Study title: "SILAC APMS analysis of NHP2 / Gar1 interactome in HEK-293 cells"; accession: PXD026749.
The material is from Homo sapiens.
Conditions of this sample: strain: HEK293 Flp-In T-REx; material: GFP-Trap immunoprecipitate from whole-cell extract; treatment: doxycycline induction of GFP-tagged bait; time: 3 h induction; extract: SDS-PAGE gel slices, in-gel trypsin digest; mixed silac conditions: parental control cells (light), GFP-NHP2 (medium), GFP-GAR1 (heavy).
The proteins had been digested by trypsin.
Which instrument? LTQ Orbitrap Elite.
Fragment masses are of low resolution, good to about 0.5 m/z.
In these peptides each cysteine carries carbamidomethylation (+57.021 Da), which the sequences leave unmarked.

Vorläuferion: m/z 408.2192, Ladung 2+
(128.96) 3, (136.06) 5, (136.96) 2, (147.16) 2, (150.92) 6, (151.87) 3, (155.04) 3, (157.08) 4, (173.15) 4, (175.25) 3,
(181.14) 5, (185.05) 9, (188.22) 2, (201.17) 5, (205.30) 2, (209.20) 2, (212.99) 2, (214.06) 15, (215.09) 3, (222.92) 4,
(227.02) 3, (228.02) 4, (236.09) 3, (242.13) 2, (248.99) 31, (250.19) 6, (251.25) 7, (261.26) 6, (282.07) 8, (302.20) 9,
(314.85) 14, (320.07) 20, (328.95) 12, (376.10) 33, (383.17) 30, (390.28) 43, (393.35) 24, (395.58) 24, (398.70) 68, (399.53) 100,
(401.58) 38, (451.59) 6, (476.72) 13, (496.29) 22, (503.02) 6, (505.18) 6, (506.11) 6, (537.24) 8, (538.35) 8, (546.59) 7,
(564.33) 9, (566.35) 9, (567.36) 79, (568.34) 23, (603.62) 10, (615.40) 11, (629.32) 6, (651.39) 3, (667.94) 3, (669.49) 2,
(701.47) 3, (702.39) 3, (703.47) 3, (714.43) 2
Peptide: TM(ox)AITPR(+10) (high)
Theoretical neutral mass: 814.4246 Da; Precursor error: -1.0 ppm; Intensity explained: 41%; Bond coverage: 6 of 6; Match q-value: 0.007; Source protein: Cytoplasmic dynein 1 heavy chain 1 (DYNC1H1, Q14204); Position in protein: 3168-3174; Neutral mass: 814.424 Da
Fragment matches: y1 = 185.05, y2 = 282.07, y3 = 383.17, y4 = 496.29, y5 = 567.36, y6 = 714.43, b2 = 248.99, b3 = 320.07, b3-H2O = 302.20, precursor-H2O^2 = 399.53, y5 13C = 568.34